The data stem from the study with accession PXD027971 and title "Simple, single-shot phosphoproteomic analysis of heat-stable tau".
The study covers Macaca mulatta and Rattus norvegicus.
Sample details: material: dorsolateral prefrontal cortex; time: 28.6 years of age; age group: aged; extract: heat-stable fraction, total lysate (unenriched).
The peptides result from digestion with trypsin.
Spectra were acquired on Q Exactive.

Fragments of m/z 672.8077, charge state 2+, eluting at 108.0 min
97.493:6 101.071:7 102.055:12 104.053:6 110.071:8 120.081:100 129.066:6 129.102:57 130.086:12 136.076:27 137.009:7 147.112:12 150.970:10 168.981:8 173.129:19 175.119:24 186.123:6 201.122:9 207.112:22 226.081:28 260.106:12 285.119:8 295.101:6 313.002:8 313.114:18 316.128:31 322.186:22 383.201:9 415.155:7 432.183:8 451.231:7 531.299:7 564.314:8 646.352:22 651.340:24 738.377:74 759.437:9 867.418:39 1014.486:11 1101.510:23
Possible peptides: {"ENSFESSLEFR": 0.99}
Formula: C58H85N15O22; Calculated monoisotopic mass: 1343.5994 Da; Error: +1.1 ppm; Share of listed intensity explained: 57%; Order not fixed by the main ion series: E1-N2
Peaks accounted for: a1 = 102.055 | imm(F) = 120.081 | internal-SL-28 = 173.129 | y1 = 175.119 | internal-SL = 201.122 | b2-18 = 226.081 | b3-18 = 313.114 | y2 = 322.186 | y3 = 451.231 | y4 = 564.314 | y5 = 651.340 | y6 = 738.377 | y7 = 867.418 | y8 = 1014.486 | y9 = 1101.510